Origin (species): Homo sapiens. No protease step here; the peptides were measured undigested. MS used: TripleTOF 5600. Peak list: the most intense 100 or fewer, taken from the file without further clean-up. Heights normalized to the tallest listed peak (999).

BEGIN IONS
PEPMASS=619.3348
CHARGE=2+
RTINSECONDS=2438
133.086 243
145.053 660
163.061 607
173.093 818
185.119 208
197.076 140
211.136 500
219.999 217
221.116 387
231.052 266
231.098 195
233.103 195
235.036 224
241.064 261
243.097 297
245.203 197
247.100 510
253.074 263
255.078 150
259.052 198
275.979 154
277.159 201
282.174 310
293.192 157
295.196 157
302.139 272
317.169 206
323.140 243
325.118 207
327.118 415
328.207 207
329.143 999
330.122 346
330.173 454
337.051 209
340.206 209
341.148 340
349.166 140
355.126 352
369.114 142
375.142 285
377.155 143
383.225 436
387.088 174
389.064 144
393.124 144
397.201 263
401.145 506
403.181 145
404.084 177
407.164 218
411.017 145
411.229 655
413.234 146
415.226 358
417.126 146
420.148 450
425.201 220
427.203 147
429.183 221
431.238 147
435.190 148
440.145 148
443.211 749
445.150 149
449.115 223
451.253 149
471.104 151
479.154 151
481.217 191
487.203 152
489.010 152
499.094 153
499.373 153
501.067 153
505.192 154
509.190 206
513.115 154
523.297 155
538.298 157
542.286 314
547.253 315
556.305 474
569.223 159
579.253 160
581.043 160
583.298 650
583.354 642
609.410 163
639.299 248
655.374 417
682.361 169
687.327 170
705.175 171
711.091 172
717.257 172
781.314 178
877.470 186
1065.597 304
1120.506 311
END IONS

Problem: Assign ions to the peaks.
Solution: 173.09 = y2 | 302.14 = y3 | 583.30 = y6 | 682.36 = y7 | 231.05 = b2 | 330.12 = b3 | 443.21 = b4 | 556.31 = b5 | 655.37 = b6 | 1065.60 = b10 | 425.20 = b4-H2O | 538.30 = b5-H2O

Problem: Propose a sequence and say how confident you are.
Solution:
* DDVLLVPLAEPG: confident, 99%

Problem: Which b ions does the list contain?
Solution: b2, b3, b4, b5, b6 and b10.

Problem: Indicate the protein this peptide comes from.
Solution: Low-density lipoprotein receptor-related protein 10 (LRP10, Q7Z4F1), residues 689 to 700.